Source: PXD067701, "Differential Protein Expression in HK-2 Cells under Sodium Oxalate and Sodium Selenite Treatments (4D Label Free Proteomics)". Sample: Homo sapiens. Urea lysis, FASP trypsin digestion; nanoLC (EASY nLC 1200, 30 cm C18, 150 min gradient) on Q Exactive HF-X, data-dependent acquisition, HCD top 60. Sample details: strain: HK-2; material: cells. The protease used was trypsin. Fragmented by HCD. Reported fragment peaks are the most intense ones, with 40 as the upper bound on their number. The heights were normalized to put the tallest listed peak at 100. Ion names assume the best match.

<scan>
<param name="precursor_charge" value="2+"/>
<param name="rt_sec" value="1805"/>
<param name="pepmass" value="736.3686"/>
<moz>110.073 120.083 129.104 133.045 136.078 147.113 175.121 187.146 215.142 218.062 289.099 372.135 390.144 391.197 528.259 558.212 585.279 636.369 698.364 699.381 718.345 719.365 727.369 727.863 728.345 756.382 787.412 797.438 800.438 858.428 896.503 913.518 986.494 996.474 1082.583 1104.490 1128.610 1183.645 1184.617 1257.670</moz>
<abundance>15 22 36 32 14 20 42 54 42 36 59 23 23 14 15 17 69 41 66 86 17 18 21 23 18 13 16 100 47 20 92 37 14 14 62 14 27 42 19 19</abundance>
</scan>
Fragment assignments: y1+ +R (175.12), y3+ +SE (391.20), y4+ +H (528.26), y5+ +G (585.28), y6+ +L (698.36), y7+ +V (797.44), y8+ +V (896.50), y9+ +W (1082.58), b2+ +C[+57.0215]G (218.06), b3+ +A (289.10), b4+ +T (390.14), b4-H2O+ (372.14), a1+ (133.05), imm H (110.07)
Assignment: C[+57.0215]GATWVVLGHSER (99%)
PTMs: carbamidomethylation on C1 | Chemical formula: C63H98N20O19S | Precursor error: +12.8 ppm | Explained intensity: 48% | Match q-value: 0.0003 | Protein: Triosephosphate isomerase (TPI1, P60174) | Location: 87-99 | Organism: Homo sapiens | Order not fixed by the main ion series: C1-G2, S11-E12